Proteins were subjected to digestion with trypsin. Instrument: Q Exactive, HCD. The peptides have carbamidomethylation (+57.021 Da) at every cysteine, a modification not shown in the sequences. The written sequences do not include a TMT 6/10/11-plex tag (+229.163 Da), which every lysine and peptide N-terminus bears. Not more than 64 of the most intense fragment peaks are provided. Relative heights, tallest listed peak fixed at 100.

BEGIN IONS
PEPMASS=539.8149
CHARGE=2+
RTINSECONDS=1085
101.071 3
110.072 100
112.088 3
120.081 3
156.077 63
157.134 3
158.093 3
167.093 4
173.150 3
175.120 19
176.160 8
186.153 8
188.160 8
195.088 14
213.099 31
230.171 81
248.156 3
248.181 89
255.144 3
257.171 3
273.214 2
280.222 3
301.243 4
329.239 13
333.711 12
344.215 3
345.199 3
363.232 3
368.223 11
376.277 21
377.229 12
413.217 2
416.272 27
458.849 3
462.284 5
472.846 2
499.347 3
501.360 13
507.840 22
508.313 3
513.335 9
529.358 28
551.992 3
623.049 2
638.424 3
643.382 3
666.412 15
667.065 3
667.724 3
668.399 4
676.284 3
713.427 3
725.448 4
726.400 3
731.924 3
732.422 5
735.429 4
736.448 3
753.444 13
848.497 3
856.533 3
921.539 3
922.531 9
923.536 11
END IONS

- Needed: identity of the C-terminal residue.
  Residue: histidine (H).

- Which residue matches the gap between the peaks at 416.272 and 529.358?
  The distance between the peaks is 113.086, which fits the residue mass of leucine or isoleucine (L/I), 113.084.

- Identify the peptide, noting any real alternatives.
  VSIHSLGH (prob. 0.99)

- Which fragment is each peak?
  {"110.072": "immonium H", "156.077": "y1", "195.088": "y2-H2O", "213.099": "y2", "230.171": "cleaved tag", "301.243": "a1", "329.239": "b1", "333.711": "b4^2", "368.223": "b5-H2O^2", "377.229": "b5^2", "413.217": "y4", "416.272": "b2", "462.284": "b7^2", "501.360": "a3", "529.358": "b3", "638.424": "a4", "666.412": "b4", "725.448": "a5", "735.429": "b5-H2O", "753.444": "b5"}